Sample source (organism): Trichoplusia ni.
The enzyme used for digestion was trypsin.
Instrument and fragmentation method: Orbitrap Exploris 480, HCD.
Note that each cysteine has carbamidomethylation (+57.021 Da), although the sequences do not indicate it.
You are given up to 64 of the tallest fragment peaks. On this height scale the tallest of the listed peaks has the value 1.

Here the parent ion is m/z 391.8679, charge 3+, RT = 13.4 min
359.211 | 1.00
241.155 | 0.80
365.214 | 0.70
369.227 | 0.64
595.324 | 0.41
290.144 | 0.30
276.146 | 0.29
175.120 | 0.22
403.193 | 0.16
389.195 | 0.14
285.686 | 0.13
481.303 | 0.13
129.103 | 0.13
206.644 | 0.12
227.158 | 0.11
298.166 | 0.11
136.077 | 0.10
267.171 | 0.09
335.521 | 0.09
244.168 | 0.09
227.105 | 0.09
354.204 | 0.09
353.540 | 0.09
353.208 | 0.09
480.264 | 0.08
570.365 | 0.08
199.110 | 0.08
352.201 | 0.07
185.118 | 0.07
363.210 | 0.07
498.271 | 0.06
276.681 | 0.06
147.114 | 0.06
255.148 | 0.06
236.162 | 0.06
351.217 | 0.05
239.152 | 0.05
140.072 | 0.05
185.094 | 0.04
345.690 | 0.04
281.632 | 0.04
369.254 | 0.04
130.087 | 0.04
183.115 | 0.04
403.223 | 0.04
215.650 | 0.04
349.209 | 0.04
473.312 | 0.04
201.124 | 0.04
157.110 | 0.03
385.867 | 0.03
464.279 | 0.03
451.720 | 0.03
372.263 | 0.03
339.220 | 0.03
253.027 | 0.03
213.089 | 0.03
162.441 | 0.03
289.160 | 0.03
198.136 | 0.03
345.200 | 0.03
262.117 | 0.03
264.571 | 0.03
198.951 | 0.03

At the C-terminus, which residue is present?
It is arginine (R).

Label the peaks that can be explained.
y1 +R (175.12), y3 +PP (369.23), y3(2+) (185.12), y4 +E (498.27), y5 +P (595.32), y5(2+) (298.17), b3(2+) +VRR (206.64), b4(2+) +S(+79.97) (290.14), b6(2+) +PE (403.19), b7(2+) +P (451.72), y1-18 (157.11), y2-17 (255.15), y3-18 (351.22), y3-17 (352.20), y4-18 (480.26), y5-18(2+) (289.16), b2-17 (239.15), b4-98 (481.30), b4-98(2+) (241.16), b4-17(2+) (281.63), b6-98(2+) (354.20), prec-98(3+) (359.21), prec-18(3+) (385.87), int(PE-28) (199.11), int(PE) (227.11)

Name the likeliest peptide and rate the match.
VRRS(+79.97)PEPPR
Confidence: 99%